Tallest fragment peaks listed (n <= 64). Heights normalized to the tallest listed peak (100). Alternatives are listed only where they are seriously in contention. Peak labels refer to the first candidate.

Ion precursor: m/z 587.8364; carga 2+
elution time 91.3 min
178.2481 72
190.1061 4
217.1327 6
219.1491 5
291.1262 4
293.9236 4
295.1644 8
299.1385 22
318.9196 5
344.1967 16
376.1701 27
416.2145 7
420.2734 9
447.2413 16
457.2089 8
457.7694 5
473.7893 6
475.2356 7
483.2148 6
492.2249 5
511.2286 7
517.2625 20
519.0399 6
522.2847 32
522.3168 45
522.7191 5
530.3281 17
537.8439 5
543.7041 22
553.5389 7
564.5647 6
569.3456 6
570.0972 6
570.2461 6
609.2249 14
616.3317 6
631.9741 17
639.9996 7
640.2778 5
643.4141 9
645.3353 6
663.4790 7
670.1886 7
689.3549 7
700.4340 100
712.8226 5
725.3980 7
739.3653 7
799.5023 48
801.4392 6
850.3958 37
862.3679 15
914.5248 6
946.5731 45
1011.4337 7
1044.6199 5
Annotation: internal PFV at 344.20, b3+ at 376.17, a4+ at 447.24, b8++ at 457.77, y8++ at 473.79, b4+ at 475.24, b9++ at 522.28, y9++ at 522.32, y4+ at 530.33, y5+ at 643.41, b6+ at 645.34, y6+ at 700.43, y7+ at 799.50, b7+ at 801.44, b8+ at 914.52, y8+ at 946.57
Likeliest peptide: MPFVGLRLEL
ID confidence: confident, 99%
Modified residues: none; Chemical formula: C55H91N13O13S; Calculated mass: 1173.6580 Da; Source protein: Mediator of RNA polymerase II transcription subunit 14 (MED14, O60244); Taxon: Homo sapiens; Neutral mass: 1173.658 Da; Order not fixed by the main ion series: none

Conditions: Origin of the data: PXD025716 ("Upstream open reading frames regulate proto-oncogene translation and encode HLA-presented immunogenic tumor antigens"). Sampled organism(s): Homo sapiens. The sample: material: CD34-enriched hematopoietic progenitor cells from mobilized blood; clinical group: benign (no hematological malignancy); extract: HLA class I peptides (W6/32 immunoaffinity); method: nano-LC-MS/MS, Orbitrap Fusion Lumos, CID, positive. Keep in mind that nobody digested this sample with a protease before measuring it. How were the ions fragmented? By CID.